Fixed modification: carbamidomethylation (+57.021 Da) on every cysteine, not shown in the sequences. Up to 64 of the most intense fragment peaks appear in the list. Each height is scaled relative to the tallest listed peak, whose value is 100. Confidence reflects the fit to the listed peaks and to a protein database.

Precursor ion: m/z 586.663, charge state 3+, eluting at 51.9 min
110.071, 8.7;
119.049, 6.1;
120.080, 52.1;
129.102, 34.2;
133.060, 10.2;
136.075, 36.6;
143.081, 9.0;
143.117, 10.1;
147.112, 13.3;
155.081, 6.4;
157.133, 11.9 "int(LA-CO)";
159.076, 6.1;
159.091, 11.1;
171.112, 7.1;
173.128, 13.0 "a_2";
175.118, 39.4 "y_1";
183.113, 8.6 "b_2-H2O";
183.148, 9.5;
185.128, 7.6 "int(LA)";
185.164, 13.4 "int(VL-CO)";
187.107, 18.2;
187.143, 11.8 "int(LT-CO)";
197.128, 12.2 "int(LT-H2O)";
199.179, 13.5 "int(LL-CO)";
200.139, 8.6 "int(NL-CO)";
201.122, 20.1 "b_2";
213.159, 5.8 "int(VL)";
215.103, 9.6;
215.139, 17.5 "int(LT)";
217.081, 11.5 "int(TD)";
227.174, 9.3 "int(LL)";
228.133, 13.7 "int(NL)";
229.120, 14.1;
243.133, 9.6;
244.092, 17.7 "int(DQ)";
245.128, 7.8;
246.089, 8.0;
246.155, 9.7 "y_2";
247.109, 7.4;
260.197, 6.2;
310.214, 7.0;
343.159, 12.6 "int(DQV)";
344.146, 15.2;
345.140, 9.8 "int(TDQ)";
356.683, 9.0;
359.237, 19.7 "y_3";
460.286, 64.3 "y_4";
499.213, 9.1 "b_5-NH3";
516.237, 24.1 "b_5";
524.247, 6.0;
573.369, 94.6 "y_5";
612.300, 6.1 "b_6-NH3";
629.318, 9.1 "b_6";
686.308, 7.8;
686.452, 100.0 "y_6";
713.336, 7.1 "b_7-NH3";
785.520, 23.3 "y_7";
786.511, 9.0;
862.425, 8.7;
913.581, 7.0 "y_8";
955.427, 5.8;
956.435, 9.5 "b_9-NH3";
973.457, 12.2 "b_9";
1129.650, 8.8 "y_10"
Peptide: ISSNNLTDQVLLTLAR (prob. 0.99)
Modifications: none
Share of listed intensity explained: 64%
Precursor neutral mass: 1756.967 Da

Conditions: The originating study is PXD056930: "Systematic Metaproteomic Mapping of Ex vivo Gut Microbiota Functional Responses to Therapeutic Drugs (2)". Sample conditions: organism: human gut metagenome; material: feces (ex vivo cultured gut microbiota). Proteins were cut into peptides with trypsin. Tandem mass spectra were obtained on Orbitrap Exploris 480 by means of HCD fragmentation.